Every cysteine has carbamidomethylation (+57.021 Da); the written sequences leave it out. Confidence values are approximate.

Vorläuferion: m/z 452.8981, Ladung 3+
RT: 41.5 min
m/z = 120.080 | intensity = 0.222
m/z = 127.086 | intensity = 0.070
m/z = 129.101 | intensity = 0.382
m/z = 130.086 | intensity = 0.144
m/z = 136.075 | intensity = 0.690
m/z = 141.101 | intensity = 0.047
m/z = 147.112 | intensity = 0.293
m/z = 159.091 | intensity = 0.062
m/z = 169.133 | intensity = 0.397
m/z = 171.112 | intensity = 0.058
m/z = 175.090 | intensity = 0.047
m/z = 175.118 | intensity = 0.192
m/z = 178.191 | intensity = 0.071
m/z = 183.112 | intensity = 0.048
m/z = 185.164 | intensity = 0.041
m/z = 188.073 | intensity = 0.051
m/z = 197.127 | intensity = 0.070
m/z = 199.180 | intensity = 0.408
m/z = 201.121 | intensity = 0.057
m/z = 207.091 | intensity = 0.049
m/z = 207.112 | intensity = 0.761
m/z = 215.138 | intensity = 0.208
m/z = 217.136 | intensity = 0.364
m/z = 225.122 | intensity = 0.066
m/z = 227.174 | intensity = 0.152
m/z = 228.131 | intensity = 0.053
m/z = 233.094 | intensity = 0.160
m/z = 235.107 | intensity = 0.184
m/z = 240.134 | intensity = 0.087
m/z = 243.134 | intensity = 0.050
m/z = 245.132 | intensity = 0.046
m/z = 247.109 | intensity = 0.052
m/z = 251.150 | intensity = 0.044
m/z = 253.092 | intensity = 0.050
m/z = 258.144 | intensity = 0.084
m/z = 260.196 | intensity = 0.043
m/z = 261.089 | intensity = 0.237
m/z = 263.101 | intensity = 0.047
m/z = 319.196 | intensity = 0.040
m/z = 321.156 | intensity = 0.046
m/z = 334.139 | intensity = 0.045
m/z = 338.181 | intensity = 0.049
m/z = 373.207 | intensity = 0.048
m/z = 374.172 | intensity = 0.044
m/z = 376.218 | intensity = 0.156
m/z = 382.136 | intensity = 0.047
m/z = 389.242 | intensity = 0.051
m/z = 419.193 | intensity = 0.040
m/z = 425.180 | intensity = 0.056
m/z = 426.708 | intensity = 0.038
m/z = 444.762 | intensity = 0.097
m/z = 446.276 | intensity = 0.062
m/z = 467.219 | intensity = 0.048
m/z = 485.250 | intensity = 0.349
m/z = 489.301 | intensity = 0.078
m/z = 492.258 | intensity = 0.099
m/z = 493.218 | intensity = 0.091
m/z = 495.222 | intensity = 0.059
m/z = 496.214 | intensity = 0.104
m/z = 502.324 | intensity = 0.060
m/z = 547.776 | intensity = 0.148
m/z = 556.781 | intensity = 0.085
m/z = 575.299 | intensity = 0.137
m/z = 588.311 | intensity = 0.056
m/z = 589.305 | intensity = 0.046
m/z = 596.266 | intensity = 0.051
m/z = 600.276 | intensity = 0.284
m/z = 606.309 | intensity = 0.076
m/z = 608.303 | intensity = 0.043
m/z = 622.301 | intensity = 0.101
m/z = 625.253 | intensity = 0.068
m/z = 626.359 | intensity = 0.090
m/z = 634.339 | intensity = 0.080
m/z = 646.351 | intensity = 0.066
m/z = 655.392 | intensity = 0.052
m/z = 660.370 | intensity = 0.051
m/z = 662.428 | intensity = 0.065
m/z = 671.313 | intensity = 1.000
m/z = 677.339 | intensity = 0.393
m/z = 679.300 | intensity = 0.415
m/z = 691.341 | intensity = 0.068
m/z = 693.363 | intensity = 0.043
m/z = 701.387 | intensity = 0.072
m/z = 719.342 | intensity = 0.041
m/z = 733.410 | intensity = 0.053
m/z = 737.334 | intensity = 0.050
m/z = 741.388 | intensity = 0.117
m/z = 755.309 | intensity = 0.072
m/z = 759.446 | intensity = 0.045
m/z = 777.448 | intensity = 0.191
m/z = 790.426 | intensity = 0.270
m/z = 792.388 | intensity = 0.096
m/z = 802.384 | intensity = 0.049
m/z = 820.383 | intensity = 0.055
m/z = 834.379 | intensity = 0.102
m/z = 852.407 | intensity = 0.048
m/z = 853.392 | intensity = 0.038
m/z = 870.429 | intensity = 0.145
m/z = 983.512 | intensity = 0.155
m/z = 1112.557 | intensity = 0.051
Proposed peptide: IMELEDHITQK, 99%
Mods: none; Molecular formula: C58H97N15O20S; Error: -2.2 ppm; Bonds covered: 9 of 10; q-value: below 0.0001; Taxon: Homo sapiens; Measured neutral mass: 1355.672 Da; Residues whose order the peaks leave open: T9-Q10
Peak annotations: 129.101 = y1-H2O; 130.086 = y1-NH3; 147.112 = y1; 217.136 = a2; 245.132 = b2; 258.144 = y2-NH3; 374.172 = b3; 376.218 = y3; 426.708 = y7-H2O++; 489.301 = y4; 492.258 = y8++; 547.776 = y9-H2O++; 556.781 = y9++; 622.301 = y10++; 626.359 = y5; 741.388 = y6; 853.392 = y7-NH3; 870.429 = y7; 983.512 = y8; 1112.557 = y9

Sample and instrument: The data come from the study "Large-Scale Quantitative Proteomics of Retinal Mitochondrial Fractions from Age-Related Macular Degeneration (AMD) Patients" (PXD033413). The biological source of the sample is Homo sapiens. Sample details: material: retinal pigment epithelium, organelle-enriched fraction; clinical group: no AMD (Minnesota Grading System stage 1). Cleavage enzyme: trypsin. Spectrometer: Orbitrap Fusion Lumos.